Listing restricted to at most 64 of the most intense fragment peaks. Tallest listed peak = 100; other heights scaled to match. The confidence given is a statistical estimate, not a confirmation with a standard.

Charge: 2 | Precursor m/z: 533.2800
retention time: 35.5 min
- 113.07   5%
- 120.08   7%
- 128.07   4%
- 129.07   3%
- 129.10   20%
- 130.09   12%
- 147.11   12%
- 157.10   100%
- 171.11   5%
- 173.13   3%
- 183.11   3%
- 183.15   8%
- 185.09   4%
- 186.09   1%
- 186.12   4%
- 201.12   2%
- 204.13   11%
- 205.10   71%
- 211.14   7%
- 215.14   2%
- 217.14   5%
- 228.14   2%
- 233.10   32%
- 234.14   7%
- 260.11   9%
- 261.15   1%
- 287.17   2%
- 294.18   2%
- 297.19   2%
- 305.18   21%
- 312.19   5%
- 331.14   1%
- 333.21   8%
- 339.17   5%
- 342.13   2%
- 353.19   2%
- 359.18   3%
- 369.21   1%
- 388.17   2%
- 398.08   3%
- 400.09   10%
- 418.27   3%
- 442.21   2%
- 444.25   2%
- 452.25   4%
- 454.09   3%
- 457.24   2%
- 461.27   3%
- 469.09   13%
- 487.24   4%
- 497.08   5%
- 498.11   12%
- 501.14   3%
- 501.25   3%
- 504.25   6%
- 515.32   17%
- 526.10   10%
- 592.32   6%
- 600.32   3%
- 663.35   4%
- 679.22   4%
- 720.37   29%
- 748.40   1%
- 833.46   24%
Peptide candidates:
  TMLGAMQVSK, fairly confident, 90%
Mods: none | Elemental formula: C44H80N12O14S2 | Calculated monoisotopic mass: 1064.5358 Da | Share of listed intensity explained: 42% | Bond coverage: 7 of 9 | Neutral mass: 1064.545 Da
Labelled peaks: [(205.10, "a2+"), (233.10, "b2+"), (720.37, "y7+"), (833.46, "y8+"), (129.10, "y1-H2O+"), (147.11, "y1+"), (130.09, "y1-NH3+"), (260.11, "int(GAM)"), (333.21, "y3+"), (234.14, "y2+"), (663.35, "y6+"), (461.27, "y4+"), (359.18, "int(MQV)"), (388.17, "int(GAMQ)"), (444.25, "y4-NH3+"), (331.14, "int(AMQ)")]

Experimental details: The sample originates from Homo sapiens. Peptide fragmentation: HCD.